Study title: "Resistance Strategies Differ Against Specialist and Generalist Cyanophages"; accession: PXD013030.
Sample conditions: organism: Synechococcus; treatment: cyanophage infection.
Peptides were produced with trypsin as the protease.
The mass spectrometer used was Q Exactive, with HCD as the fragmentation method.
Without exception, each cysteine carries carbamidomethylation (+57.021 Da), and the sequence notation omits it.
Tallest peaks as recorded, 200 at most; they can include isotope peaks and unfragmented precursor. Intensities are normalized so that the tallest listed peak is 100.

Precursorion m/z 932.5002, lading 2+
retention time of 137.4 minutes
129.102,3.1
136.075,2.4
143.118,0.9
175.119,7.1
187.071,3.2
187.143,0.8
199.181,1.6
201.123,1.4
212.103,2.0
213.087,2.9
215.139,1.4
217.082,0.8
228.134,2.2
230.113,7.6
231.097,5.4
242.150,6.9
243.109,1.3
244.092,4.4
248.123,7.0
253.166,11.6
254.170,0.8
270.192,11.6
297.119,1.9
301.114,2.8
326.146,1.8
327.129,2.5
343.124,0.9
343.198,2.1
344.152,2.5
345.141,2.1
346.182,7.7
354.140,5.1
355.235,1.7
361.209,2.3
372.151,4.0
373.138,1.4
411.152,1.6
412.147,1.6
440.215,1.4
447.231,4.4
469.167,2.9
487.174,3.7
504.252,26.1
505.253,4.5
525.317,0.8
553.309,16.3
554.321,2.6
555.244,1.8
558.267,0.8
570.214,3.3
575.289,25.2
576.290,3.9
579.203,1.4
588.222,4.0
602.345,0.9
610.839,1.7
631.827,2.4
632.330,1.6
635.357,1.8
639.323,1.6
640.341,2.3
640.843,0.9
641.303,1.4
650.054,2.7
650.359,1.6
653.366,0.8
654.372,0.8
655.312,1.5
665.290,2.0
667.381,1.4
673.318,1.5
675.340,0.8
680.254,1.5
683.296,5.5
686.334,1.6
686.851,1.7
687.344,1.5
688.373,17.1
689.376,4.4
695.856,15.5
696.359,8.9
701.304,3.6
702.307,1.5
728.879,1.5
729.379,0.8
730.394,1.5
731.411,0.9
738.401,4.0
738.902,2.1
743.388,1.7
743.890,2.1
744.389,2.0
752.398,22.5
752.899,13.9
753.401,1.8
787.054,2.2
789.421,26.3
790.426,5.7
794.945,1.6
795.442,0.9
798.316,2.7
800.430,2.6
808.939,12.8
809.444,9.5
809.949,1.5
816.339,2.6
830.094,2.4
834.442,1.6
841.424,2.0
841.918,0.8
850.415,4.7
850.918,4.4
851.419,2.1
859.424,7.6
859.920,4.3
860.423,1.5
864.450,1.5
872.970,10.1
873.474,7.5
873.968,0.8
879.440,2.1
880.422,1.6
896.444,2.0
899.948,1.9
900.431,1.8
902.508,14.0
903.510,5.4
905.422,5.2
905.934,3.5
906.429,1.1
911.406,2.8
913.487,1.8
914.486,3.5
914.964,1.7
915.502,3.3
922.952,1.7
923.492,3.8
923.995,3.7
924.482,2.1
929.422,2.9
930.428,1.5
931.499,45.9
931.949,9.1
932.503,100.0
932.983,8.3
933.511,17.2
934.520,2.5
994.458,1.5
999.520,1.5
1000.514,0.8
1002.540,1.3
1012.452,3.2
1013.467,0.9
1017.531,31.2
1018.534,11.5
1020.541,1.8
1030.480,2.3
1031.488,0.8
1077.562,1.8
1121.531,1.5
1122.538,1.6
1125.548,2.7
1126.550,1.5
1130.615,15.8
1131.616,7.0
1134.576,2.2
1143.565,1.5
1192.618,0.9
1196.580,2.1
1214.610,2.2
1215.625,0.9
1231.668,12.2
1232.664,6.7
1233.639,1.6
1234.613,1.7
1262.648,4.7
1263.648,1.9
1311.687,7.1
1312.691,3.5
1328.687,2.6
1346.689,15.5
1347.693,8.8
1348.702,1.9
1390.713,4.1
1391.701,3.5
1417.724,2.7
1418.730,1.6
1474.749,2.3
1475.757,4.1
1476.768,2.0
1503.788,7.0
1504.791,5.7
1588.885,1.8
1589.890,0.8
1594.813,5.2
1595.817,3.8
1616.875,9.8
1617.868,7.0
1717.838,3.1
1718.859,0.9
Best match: LRPGEPPSVSGGQQLLQT
Estimated confidence: 99%
PTMs: none
Chemical formula: C80H134N24O27
Calculated monoisotopic mass: 1862.9850 Da
Mass error: +0.4 ppm
Backbone bonds with an ion: 11 of 17
Observed mass: 1862.986 Da
Peak annotations:
precursor 2+	932.503
b15 2+	752.398
b5	553.309
b14 2+	695.856
b15 2+ M+1	752.899
b16 2+	808.939
b2	270.192
b2-NH3	253.166
b17 2+	872.970
b16	1616.875
b16 2+ M+1	809.444
b14 2+ M+1	696.359
y2-H2O	230.113
b17 2+ M+1	873.474
y13	1311.687
y2	248.123
b16 M+1	1617.868
b15	1503.788
b15 M+1	1504.791
y2-NH3	231.097
y16	1594.813
b13	1262.648
b14	1390.713
y16 M+1	1595.817
precursor-H2O 2+	923.492
precursor-H2O 2+ M+1	923.995
y13 M+1	1312.691
b9-H2O	915.502
b16-NH3 2+	800.430
b13 2+	631.827
y3	361.209
b15-NH3 2+	743.890
y3-H2O	343.198
b15-NH3 2+ M+1	744.389
b13 M+1	1263.648
a16	1588.885
b15 2+ M+2	753.401
b11	1077.562
b10	1020.541
b14-H2O 2+	686.851
int. QLL	355.235
b15-H2O 2+	743.388
b13 2+ M+1	632.330
b8	834.442
b6	650.359
b16 2+ M+2	809.949
b17-NH3 2+	864.450
b10-H2O	1002.540
int. GGQ	243.109
y5	602.345
a5	525.317
b2-NH3 M+1	254.170
a16 M+1	1589.890